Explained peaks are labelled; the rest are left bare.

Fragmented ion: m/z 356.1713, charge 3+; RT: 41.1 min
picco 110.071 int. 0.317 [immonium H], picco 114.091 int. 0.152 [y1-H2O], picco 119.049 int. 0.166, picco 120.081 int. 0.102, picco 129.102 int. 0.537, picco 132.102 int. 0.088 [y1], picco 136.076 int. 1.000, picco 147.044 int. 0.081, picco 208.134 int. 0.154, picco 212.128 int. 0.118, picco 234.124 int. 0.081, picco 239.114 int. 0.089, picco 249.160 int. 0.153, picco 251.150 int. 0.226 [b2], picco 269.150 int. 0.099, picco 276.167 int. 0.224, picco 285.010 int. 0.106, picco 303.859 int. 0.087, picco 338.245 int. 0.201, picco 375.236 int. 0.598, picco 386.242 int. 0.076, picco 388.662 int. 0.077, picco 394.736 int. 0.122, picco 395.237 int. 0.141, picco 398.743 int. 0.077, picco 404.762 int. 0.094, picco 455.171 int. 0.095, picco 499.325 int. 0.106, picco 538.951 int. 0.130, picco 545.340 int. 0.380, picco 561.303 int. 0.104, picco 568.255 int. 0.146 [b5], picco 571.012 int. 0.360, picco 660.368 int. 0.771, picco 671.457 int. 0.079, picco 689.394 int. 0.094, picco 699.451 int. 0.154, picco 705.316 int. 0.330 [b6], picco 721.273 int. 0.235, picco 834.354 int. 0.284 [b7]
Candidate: LHDAMHETL
Conf.: firm
Elemental formula: C45H71N13O15S
Monoisotopic mass: 1065.4913 Da
Precursor mass error: +0.7 ppm
Explained intensity: 18%
Backbone bonds with an ion: 5 of 8
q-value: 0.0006
Order not fixed by the main ion series: L1-H2, D3-M5

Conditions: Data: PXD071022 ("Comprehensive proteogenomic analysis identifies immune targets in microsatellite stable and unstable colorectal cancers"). The sample was obtained from Homo sapiens. Recorded for this sample: material: primary tumor tissue (colon); clinical group: colorectal adenocarcinoma; extract: HLA class I peptides (W6/32 immunoprecipitation). There was no protease digestion in this experiment. Analysis was carried out on Orbitrap Ascend.